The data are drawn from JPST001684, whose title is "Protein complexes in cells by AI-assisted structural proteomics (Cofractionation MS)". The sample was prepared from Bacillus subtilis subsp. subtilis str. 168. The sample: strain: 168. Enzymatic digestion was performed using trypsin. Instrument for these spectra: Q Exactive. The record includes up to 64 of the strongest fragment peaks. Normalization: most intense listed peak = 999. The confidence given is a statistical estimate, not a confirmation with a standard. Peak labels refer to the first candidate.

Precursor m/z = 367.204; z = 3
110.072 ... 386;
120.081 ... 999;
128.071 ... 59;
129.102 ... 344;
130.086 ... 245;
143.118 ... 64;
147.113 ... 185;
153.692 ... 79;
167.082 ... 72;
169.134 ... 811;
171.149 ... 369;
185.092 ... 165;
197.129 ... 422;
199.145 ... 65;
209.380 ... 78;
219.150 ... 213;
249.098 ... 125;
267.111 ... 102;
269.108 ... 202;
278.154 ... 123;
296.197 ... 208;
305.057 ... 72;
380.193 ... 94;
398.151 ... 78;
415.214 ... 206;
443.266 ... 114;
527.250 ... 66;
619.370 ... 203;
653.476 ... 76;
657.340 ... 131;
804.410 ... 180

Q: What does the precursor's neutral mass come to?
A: The expression (m/z − 1.00728) × 3 evaluates to 1098.590 Da.

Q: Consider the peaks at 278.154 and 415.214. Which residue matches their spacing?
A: The peaks are 137.060 apart, matching histidine (H) with residue mass 137.059.

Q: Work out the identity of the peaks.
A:
147.113 y_1 +K
278.154 y_2 +M
415.214 y_3 +H
657.340 y_5 +LE
804.410 y_6 +F
197.129 b_2 +PV
296.197 b_3 +V
443.266 b_4 +F
129.102 y_1-H2O
130.086 y_1-NH3
169.134 a_2
171.149 internal VV-CO
199.145 internal VV
249.098 internal EH-H2O
267.111 internal EH
269.108 internal HM
380.193 internal LEH
398.151 internal EHM
110.072 immonium H
120.081 immonium F

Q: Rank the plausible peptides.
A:
1. PVVFLEHMK [0.99]

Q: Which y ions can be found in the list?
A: y1, y2, y3, y5 and y6.

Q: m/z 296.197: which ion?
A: The peak at m/z 296.197 comes from b_3, that is, the first 3 residues (PVV), charge 1+.

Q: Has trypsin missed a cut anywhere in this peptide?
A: Zero.